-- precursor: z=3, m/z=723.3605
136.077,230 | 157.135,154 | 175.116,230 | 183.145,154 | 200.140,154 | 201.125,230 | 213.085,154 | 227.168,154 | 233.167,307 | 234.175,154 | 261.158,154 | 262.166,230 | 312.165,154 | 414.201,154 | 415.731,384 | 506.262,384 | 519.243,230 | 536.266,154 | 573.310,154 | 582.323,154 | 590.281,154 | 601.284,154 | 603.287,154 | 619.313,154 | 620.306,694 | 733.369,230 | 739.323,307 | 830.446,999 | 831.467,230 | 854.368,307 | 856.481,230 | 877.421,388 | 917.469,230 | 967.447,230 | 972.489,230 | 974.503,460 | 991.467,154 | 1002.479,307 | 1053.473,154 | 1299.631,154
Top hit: IFAEDYLDINGSPINPYAR
How sure: high
PTMs: none
Formula: C99H146N24O31
Error: +0.5 ppm
Cleavages seen: 9 of 18
Annotated peaks: 136.077 (imm(Y)) | 175.116 (y1) | 233.167 (a2) | 261.158 (b2) | 415.731 (y7²⁺) | 506.262 (y4) | 536.266 (y10-NH3²⁺) | 603.287 (y5-NH3) | 620.306 (y5) | 739.323 (b6) | 830.446 (y7) | 917.469 (y8) | 967.447 (b8) | 974.503 (y9) | 1299.631 (y12-NH3)

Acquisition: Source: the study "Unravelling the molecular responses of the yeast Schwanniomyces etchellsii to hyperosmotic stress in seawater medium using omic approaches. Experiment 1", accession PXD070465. Conditions of this sample: organism: Schwanniomyces etchellsii; strain: CECT 11406; material: yeast cells. Enzyme: trypsin. Data were collected on TripleTOF 6600+.